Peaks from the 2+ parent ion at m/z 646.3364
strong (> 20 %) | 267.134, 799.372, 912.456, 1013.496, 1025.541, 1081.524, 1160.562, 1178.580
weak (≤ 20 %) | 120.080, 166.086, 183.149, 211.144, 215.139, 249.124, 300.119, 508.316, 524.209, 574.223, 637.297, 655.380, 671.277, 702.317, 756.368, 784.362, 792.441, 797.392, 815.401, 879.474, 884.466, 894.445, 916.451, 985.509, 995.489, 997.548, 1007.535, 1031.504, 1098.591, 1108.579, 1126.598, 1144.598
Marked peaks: 166.086 is y1 +F; 267.134 is y2 +T; 508.316 is y4 +KI; 655.380 is y5 +F; 792.441 is y6 +H; 879.474 is y7 +S; 1081.524 is y9 +SD; 1178.580 is y10 +P; 211.144 is b2 +LP; 637.297 is b6; 784.362 is b7 +F; 912.456 is b8 +K; 1025.541 is b9 +I; 1126.598 is b10 +T; 249.124 is y2-H2O; 894.445 is b8-H2O; 1007.535 is b9-H2O; 1108.579 is b10-H2O; 183.149 is a2; 756.368 is a7; 884.466 is a8; 997.548 is a9; 1098.591 is a10; 215.139 is int IT; 300.119 is int PSD; 524.209 is int PSDSH; 671.277 is int PSDSHF; 120.080 is immonium F
Proposed peptide: LPSDSHFKITF
Match probability: 0.99
Molecular formula: C61H90N14O17 | Calculated mass: 1290.6608 Da | Mass error: -2.0 ppm | Matched intensity: 72% | Cleavages seen: 9 of 10 | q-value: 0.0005 | Taxon: Homo sapiens | Measured neutral mass: 1290.658 Da

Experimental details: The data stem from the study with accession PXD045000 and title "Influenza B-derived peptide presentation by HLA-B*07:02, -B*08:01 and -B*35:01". Organism(s): Homo sapiens. Experimental condition: strain: C1R.B*07:02; material: B-lymphoblastoid cells; genotype: transfected with HLA-B*07:02; treatment: uninfected; extract: HLA class I peptides immunopurified with W6/32 antibody; fraction: pool 5. The peptides were analyzed without enzymatic digestion. MS/MS acquired on Q Exactive.